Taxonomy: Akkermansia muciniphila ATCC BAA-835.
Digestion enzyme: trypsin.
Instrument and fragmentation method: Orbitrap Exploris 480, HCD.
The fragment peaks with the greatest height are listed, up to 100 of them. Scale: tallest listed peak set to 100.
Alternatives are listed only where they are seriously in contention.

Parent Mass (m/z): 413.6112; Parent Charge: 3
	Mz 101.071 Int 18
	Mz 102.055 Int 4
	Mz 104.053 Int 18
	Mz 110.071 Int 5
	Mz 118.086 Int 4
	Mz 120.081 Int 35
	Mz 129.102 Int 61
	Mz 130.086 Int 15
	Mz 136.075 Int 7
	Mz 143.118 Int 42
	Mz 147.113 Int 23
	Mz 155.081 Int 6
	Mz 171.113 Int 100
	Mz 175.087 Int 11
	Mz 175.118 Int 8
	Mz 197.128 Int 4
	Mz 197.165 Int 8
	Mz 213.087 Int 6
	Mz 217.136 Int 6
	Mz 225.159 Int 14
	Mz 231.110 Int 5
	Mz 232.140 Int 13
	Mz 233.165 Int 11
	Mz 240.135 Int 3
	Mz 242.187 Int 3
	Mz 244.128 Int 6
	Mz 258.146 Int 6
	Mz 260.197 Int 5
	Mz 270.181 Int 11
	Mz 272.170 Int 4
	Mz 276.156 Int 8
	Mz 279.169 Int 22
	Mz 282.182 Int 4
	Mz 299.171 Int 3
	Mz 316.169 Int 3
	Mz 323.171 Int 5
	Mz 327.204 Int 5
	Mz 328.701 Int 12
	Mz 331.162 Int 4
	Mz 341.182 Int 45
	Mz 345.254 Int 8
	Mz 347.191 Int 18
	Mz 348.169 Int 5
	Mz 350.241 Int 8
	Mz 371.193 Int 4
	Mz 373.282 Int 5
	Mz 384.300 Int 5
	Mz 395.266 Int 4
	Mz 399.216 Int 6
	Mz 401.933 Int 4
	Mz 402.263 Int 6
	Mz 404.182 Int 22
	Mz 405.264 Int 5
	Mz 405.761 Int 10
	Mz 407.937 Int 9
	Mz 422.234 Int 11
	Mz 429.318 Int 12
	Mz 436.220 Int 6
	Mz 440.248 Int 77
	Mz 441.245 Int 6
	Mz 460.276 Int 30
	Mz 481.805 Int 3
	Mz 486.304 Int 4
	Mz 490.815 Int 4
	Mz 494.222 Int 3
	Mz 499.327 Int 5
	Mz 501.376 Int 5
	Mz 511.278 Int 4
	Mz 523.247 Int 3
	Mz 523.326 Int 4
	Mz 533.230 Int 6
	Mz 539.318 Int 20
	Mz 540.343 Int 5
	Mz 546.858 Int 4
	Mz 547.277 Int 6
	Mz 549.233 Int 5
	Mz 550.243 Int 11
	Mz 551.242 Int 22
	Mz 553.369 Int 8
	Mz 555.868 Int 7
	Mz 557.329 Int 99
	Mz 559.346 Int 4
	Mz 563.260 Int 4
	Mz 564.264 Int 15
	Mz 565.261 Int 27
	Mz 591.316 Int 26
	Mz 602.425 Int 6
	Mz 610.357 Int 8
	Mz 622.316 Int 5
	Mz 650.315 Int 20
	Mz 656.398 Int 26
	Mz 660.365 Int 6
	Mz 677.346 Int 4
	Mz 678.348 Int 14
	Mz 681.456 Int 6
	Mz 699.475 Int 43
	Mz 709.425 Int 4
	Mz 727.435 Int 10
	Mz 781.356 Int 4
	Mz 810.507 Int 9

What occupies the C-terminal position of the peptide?
Lysine, K.

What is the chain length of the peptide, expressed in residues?
It has 11 residues.

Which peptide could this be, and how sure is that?
  KLGIQPTKLLK (0.99)

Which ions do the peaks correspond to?
101.071 → Imm-Q
129.102 → y1-H2O+
130.086 → y1-NH3+
147.113 → y1+
225.159 → b2-NH3+
242.187 → b2+
260.197 → y2+
282.182 → b3-NH3+
350.241 → y6++
373.282 → y3+
395.266 → b4-NH3+
405.264 → y7-H2O++
405.761 → y7-NH3++
407.937 → precursor-NH3+++
481.805 → b9-NH3++
490.815 → y9-NH3++
499.327 → y9++
501.376 → y4+
523.326 → b5-NH3+
540.343 → b5+
546.858 → b10++
555.868 → y10++
602.425 → y5+
681.456 → y6-H2O+
699.475 → y6+
810.507 → y7-NH3+
Probable co-eluting peptide: KSDYGVMLAEK/3 at m/z 414.21, with y2+ 276.156, b3+ 331.162, y3+ 347.191, y4+ 460.276, b4+ 494.222, y5+ 591.316, b6+ 650.315, b7+ 781.356